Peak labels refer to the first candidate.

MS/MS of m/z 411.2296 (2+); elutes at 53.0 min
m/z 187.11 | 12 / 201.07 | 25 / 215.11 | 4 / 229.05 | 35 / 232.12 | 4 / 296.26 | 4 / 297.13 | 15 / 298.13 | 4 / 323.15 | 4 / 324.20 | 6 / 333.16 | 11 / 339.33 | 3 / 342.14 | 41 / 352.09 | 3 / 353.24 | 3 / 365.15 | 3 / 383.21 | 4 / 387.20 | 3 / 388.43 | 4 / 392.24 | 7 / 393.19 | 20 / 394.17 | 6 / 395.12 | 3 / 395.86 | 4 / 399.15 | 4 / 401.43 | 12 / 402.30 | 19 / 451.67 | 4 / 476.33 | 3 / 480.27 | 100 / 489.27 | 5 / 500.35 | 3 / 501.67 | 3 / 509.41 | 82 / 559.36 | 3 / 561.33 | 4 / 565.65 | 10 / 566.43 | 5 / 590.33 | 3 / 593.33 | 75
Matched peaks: y2 +GR = 232.12, y3 +T = 333.16, y4 +F = 480.27, y5 +I = 593.33, y5(2+) = 297.13, b2 +DI = 229.05, b3 +I = 342.14, b4 +F = 489.27, b5 +T = 590.33, y2-NH3 = 215.11, b3-H2O = 324.20, a2 = 201.07, parent-H2O(2+) = 402.30
Assignment: DIIFTGR - 98%
Elemental formula: C37H60N10O11
Monoisotopic mass: 820.4443 Da
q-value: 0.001

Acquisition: The proteins were cleaved with trypsin. Data were collected with CID fragmentation on LTQ Orbitrap Velos. Low-resolution MS/MS; allow 0.5 m/z on fragment masses.